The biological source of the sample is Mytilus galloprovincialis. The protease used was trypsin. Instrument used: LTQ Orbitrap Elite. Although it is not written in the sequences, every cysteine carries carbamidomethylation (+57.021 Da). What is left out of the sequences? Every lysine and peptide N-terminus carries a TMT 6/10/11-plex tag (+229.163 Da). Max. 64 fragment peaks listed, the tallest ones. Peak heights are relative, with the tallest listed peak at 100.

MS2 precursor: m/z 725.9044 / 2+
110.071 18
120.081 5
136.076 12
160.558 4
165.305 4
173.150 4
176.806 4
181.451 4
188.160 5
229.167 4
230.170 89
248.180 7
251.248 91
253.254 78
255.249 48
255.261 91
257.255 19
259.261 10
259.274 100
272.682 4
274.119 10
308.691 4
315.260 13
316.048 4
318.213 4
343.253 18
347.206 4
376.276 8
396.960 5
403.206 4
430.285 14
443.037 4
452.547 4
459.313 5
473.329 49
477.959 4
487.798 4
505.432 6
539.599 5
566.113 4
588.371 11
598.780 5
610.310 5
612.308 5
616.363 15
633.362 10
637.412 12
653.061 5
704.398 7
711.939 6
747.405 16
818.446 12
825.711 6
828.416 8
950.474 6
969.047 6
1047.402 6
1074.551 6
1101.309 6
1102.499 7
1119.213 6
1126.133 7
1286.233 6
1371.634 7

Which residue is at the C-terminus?
Lysine, K.

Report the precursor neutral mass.
Mass (neutral) 1449.794 Da, computed as (m/z − 1.00728) × 2.

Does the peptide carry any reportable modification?
No modifications to list.

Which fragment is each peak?
y1 = 376.276, y2 = 473.329, y3 = 633.362, y4 = 704.398, b1 = 343.253, b2 = 430.285, b3 = 616.363, b4 = 747.405, b5 = 818.446, a1 = 315.260, a3 = 588.371, tag ion = 230.170

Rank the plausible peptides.
ISWMACPK
ID confidence: 99%

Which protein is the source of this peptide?
H-type lectin domain-containing protein (MGAL_10B071515, A0A8B6G3T8), residues 146 to 153; the same sequence is also encoded elsewhere (other genes: 1).

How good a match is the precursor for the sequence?
The calculated m/z is 725.9012, so the error is +4.4 ppm.